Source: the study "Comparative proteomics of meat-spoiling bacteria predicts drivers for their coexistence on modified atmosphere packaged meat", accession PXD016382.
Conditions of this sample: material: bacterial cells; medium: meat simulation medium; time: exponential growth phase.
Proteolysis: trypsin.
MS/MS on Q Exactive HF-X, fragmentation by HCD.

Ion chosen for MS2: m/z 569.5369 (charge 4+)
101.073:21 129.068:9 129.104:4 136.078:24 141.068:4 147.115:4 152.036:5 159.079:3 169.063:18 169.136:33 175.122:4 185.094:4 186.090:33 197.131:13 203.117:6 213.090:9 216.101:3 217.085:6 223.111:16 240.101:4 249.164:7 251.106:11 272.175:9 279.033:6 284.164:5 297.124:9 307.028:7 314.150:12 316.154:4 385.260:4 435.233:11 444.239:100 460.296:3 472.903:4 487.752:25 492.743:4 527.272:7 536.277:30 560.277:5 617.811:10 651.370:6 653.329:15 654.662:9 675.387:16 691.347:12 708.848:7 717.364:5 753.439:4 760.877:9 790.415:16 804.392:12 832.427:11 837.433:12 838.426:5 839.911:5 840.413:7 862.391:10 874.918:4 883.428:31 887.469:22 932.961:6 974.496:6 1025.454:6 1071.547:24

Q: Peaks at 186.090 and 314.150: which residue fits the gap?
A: The gap equals 128.060 and corresponds to glutamine (Q), which has a residue mass of 128.059.

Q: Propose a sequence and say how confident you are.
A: GQQPVSASSQAYPHGEHEIPR [99%]

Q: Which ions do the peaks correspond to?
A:
y1: 175.122
y2: 272.175
y3: 385.260
y5: 651.370
y7: 837.433
y8: 974.496
y8(2+): 487.752
y9: 1071.547
y9(2+): 536.277
y10(2+): 617.811
y11(2+): 653.329
y12(2+): 717.364
y13(2+): 760.877
y14(2+): 804.392
y15(2+): 839.911
y15(3+): 560.277
y16(2+): 883.428
y17(2+): 932.961
y18(3+): 654.662
b2: 186.090
b3: 314.150
y9-18(2+): 527.272
y12-17(2+): 708.848
y16-17(2+): 874.918
b2-17: 169.063
b3-17: 297.124
int(SA-18): 141.068
int(SA): 159.079
int(PV-28): 169.136
int(PV): 197.131
int(SQ): 216.101
int(PVS): 284.164
Q immonium: 101.073
Y immonium: 136.078
y15(2+) M+1: 840.413

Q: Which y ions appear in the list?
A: y1, y2, y3, y5, y7, y8, y9, y10, y11, y12, y13, y14, y15, y16, y17 and y18.

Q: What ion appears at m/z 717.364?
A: The signal at m/z 717.364 corresponds to y12(2+), namely the last 12 residues (QAYPHGEHEIPR), charge 2+.

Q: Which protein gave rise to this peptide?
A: NADH-dependent flavin oxidoreductase (KII88_00610, A0AB35FWR2, Leuconostoc gelidum), residues 119 to 139 (not unique: other genes encoding it, 1).

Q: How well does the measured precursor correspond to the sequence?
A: That is an error of +17.9 ppm, since the calculated m/z is 569.5267.